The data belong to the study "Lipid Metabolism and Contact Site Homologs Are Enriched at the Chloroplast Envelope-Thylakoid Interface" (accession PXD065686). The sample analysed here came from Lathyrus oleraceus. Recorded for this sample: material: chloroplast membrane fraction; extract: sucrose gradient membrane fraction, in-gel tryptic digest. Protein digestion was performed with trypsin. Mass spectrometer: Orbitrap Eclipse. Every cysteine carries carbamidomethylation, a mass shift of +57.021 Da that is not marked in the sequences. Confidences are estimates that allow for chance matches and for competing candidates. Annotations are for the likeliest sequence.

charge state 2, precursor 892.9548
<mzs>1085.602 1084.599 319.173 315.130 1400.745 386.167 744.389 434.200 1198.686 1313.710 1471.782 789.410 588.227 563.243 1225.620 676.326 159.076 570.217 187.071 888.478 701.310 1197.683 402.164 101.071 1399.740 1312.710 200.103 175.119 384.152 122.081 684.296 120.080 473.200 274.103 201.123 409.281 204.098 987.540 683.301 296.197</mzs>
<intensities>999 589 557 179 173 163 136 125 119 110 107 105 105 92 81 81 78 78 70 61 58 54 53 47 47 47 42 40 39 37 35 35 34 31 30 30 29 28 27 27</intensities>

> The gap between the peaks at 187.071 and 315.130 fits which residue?
Spacing 128.059 -> glutamine (Q), residue mass 128.059.

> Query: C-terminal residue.
Arginine [R].

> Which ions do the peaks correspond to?
1084.599 -> y10, 319.173 -> y3, 315.130 -> b3, 386.167 -> b4, 434.200 -> y4, 789.410 -> y7, 588.227 -> b6, 563.243 -> y5, 676.326 -> y6, 159.076 -> a2, 570.217 -> b6-H2O, 187.071 -> b2, 888.478 -> y8, 701.310 -> b7, 1197.683 -> y11, 402.164 -> internal QASD, 101.071 -> immonium Q, 1399.740 -> y13, 1312.710 -> y12, 200.103 -> internal AQ, 175.119 -> y1, 473.200 -> b5, 274.103 -> internal ASD, 409.281 -> internal IPVV, 987.540 -> y9, 683.301 -> b7-H2O, 296.197 -> internal PVV

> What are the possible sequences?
{"DAQASDIPVVLIEN(+0.98)SGR": 0.99}

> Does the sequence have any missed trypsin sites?
None.

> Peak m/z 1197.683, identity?
Peak m/z 1197.683 -> y11: the last 11 residues (IPVVLIENSGR), charge 1+.

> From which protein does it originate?
Translocase of chloroplast 34 (TOC34, Q41009, Pisum sativum), residues 198 to 214.